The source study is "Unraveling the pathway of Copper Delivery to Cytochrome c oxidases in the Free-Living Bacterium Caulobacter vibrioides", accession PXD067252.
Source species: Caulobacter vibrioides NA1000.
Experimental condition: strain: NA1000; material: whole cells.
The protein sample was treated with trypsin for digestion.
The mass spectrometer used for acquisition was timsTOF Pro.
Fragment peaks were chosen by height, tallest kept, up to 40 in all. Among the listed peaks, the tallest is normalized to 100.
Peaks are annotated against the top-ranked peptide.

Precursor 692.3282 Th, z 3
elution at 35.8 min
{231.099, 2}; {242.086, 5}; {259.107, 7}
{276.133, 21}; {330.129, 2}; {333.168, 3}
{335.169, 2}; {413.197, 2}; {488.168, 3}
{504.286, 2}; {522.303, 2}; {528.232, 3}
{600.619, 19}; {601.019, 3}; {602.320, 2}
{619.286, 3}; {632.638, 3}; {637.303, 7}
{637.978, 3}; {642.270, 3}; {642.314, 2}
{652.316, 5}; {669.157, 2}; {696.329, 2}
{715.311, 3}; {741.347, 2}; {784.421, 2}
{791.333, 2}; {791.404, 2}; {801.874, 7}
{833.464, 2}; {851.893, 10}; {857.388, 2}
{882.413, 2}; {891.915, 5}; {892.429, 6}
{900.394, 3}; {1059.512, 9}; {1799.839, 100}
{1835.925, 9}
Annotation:
- b2-17, 259.107
- b2, 276.133
- int DVD, 330.129
- int PTDVD, 528.232
- y16(3+), 600.619
- int PTDVDN, 642.270
- y7, 791.404
- y15(2+), 851.893
- y16-17(2+), 891.915
- y9, 1059.512
- y16, 1799.839
Rank 1: FQPTDVDNVHMGMVTEVR (highly likely)
Elemental formula: C88H139N25O29S2; Theoretical neutral mass: 2073.9612 Da; Share of listed intensity explained: 66%; Bond coverage: 4 of 17; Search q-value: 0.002; Protein match: Membrane fusion protein (MFP) family protein (rsaE, A0A0H3C6E1); Protein positions: 330-347; Species: Caulobacter vibrioides; Termini: one end was not made by the enzyme; Stretches of unproven order: F1-Q2, T4-V9, H10-M11, G12-R18